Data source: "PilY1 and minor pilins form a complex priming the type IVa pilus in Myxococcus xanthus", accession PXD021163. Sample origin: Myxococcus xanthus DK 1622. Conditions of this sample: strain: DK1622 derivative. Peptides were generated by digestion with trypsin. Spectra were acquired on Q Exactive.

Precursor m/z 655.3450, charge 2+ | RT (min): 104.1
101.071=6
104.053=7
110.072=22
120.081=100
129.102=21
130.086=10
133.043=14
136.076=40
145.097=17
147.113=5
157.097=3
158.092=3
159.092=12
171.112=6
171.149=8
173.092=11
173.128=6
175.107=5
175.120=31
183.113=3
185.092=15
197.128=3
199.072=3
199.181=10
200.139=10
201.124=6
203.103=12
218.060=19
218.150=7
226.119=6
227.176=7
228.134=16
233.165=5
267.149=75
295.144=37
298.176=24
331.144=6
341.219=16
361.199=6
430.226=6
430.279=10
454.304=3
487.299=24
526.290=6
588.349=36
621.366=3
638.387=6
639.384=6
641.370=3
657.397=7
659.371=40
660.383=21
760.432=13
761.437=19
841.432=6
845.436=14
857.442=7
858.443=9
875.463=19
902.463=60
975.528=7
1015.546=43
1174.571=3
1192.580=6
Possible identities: {"FFLGWGQIWR": "near certain, 99%"}
Modifications: none
Elemental formula: C67H88N16O12
Calculated mass: 1308.6768 Da
Bonds covered: 6 of 9
Observed mass: 1308.675 Da
Residues the ladder does not order: G6-I8
Fragment matches: 101.071: imm. Q | 120.081: imm. F | 158.092: y1-NH3 | 159.092: imm. W | 171.112: int LG | 175.120: y1 | 267.149: a2 | 295.144: b2 | 361.199: y2 | 659.371: y5 | 845.436: y6 | 902.463: y7 | 1015.546: y8
Probably mixed in: TTLLNLIGC(+57.02)VDTATGGVVR/3 at m/z 654.02, with 203.103: b2 | 430.279: y4 | 487.299: y5 | 588.349: y6 | 760.432: y8 | 875.463: y9